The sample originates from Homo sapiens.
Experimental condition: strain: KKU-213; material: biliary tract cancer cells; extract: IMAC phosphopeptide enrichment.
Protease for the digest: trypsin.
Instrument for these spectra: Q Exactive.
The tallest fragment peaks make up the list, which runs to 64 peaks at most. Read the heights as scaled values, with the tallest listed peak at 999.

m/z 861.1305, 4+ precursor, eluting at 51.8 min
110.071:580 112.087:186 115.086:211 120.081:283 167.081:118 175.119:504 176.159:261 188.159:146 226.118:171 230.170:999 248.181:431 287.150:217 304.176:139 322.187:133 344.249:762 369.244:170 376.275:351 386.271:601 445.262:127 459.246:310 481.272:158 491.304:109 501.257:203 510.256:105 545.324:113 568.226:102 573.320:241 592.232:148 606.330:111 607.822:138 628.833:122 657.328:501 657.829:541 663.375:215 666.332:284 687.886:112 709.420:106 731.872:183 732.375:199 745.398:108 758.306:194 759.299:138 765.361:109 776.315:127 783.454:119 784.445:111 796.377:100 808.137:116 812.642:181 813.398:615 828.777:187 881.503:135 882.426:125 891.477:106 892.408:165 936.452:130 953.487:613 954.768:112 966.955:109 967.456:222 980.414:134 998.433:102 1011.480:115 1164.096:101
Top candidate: (+229.16)-RPPEEDFRHS(+79.97)PEEDFRQS(+79.97)PQEHFR
Confidence: fairly confident, 90%
Other possibilities: none found
Theoretical neutral mass: 3440.4928 Da | Error: +0.0 ppm | Share of listed intensity explained: 51% | Observed mass: 3440.493 Da | Residues the ladder does not order: P2-E4, E5-D6, F7-R8, H9-S18, P19-E21
Fragment annotation:
y1	175.119
y2	322.187
y3	459.246
y6	813.398
b1	386.271
b4	709.420
b6	953.487
b8^2+	628.833
y2-H2O	304.176
y6-NH3	796.377
y7-H3PO4	882.426
y10-H3PO4^2+	657.328
y14-H3PO4^2+	892.408
b10-H3PO4^2+	731.872
b14-H3PO4^2+	966.955
PPEED internal	568.226
imm. H	110.071
imm. R-NH3	112.087
imm. F	120.081
tag ion	230.170
y10-H3PO4^2+ isotope	657.829
b10-H3PO4^2+ isotope	732.375
b14-H3PO4^2+ isotope	967.456